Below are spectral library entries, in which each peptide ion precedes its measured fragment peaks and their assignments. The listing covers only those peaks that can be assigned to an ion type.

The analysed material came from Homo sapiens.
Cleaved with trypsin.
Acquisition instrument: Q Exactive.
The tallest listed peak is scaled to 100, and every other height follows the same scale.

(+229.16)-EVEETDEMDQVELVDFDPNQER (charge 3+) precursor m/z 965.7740
120.08 5 imm F
158.09 4 y1-NH3
175.12 19 y1
212.10 8 internal PN
217.08 7 internal TD
230.17 6 cleaved tag
243.11 5 internal NQ
244.09 10 internal DQ
245.08 11 internal DE
331.22 6 a1
359.21 13 b1
375.13 6 internal MDQ
458.28 12 b2
529.23 5 y4-NH3
587.32 22 b3
626.29 7 y5-NH3
643.31 100 y5
716.36 29 b4
758.34 4 y6
817.41 15 b5
905.41 6 y7
932.44 35 b6
1020.44 7 y8
1033.48 9 a7
1061.48 41 b7
1119.50 7 y9
1192.52 5 b8
1307.55 12 b9
1361.63 4 y11
1435.60 4 b10
Conf.: high

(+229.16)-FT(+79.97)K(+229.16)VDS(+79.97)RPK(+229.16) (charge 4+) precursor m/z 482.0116
112.09 10 imm R-NH3
230.17 44 cleaved tag
315.22 17 y3++
376.28 73 y1
457.52 19 precursor-H3PO4++++
457.77 7 precursor-H3PO4++++ isotope
473.33 100 y2
565.31 8 b5++
684.39 10 y7++
Conf.: high

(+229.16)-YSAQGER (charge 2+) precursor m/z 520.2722
112.09 15 imm R-NH3
136.08 18 imm Y
141.07 6 internal SA-H2O
158.09 32 y1-NH3
159.08 17 internal SA
175.12 100 y1
186.09 6 internal QG
187.07 9 internal GE
230.17 97 cleaved tag
287.13 12 y2-NH3
297.12 6 internal QGE-H2O
315.13 5 internal QGE
344.16 17 y3-NH3
361.18 9 y3
365.24 18 a1
393.23 36 b1
452.27 14 a2
462.26 8 b2-H2O
472.21 14 y4-NH3
480.26 59 b2
489.24 5 y4
523.31 19 a3
551.30 56 b3
560.28 6 y5
630.28 6 y6-NH3
647.31 26 y6
651.37 13 a4
679.36 29 b4
719.35 10 b5-NH3
736.38 20 b5
Conf.: high

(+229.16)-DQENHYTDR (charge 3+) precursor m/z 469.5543
110.07 100 imm H
112.09 15 imm R-NH3
136.08 30 imm Y
157.11 5 y1-H2O
158.09 28 y1-NH3
175.12 94 y1
217.08 5 internal TD
230.17 53 cleaved tag
272.13 5 y2-H2O
273.12 7 y2-NH3
273.13 5 internal HY-CO
301.13 4 internal HY
345.20 29 b1
374.17 5 y3-NH3
391.19 19 y3
445.26 10 a2
473.26 22 b2
554.26 30 y4
574.30 17 a3
602.30 24 b3
688.34 9 a4
691.31 5 y5
716.34 19 b4
Conf.: high